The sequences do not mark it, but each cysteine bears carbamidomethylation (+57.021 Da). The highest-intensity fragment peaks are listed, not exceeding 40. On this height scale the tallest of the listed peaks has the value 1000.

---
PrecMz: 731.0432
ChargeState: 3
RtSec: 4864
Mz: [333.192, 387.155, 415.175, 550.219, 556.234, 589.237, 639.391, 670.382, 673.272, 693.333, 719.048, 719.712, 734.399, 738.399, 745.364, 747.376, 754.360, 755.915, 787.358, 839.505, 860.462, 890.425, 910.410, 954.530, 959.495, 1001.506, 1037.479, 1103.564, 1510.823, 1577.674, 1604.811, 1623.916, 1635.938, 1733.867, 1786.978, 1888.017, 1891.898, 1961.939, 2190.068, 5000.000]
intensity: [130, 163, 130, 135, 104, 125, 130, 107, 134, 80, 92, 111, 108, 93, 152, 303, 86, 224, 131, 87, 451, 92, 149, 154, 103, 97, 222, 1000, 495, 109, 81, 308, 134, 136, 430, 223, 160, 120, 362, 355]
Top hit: DSTTYIDSLQLDTVHTILR
Estimated confidence: very likely, 90%
Not ruled out: none
Monoisotopic mass: 2190.1168 Da
Precursor error: -4.1 ppm
Matched intensity: 30%
Bond coverage: 7 of 18
Marked peaks: y5 at 639.391; y7 +TV at 839.505; y8 +D at 954.530; y13 at 1510.823; y13(2+) at 755.915; y14 +I at 1623.916; y15 +Y at 1786.978; y16 +T at 1888.017; b4-H2O at 387.155; b5-H2O at 550.219

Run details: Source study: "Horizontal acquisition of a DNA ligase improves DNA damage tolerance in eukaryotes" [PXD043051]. The sample under study is from Adineta vaga. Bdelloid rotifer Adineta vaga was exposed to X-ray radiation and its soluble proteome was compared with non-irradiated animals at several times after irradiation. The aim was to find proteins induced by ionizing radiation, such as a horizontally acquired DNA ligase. Sample details: material: whole animal soluble protein extract. Enzymatic digestion was performed using trypsin. Instrument | timsTOF Pro.